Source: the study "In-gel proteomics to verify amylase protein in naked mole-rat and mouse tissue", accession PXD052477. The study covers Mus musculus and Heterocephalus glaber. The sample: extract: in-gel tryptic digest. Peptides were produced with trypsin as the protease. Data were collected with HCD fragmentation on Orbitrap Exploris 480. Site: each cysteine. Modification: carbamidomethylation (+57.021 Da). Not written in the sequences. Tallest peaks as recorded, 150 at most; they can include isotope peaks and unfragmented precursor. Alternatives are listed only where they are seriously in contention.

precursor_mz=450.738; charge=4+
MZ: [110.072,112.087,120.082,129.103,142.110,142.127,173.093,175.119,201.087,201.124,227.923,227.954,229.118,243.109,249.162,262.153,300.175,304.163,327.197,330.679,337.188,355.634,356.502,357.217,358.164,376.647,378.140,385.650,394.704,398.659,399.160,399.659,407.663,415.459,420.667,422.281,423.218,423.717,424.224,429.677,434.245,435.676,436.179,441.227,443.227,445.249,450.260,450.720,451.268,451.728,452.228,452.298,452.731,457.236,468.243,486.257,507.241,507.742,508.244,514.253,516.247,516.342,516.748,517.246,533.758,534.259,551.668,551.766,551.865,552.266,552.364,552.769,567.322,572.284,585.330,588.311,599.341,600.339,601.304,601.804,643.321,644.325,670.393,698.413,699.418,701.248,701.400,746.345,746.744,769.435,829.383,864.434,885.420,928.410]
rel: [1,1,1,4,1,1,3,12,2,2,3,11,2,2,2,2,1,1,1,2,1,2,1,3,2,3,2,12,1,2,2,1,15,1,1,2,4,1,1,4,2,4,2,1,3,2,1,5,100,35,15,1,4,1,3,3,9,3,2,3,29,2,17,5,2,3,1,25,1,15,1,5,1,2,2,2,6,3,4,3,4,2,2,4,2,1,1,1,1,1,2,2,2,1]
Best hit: LKDLEVAEGGQAERER
Match confidence: very high
Other contenders: none in contention
Elemental formula: C74H126N24O28 | Backbone bonds with an ion: 9 of 15 | Protein match: Hsp90 co-chaperone Cdc37 (Cdc37, A0AAX6RTZ0) | Residues: 68-83 | Species: Heterocephalus glaber | Precursor neutral mass: 1798.923 Da
Matched peaks: 175.119 y1, 304.163 y2, 330.679 y5²⁺, 394.704 y6²⁺, 423.218 y7²⁺, 516.247 y9²⁺, 551.766 y10²⁺, 601.304 y11²⁺, 357.217 b3, 599.341 b5, 300.175 b5²⁺, 698.413 b6, 769.435 b7, 572.284 y4-NH3, 643.321 y5-NH3, 885.420 y8-NH3, 507.241 y9-H2O²⁺, 441.227 b8-NH3²⁺, 173.093 int. AE-CO, 201.087 int. AE, 201.124 int. DL-CO, 229.118 int. DL, 243.109 int. GGQ, 358.164 int. DLE, 486.257 int. KDLE, 112.087 R-NH3 immonium, 423.717 y7²⁺ iso1, 507.742 y9-H2O²⁺ iso1, 508.244 y9-H2O²⁺ iso2, 516.748 y9²⁺ iso1, 517.246 y9²⁺ iso2, 552.266 y10²⁺ iso1, 552.769 y10²⁺ iso2, 600.339 b5 iso1, 601.804 y11²⁺ iso1, 644.325 y5-NH3 iso1, 699.418 b6 iso1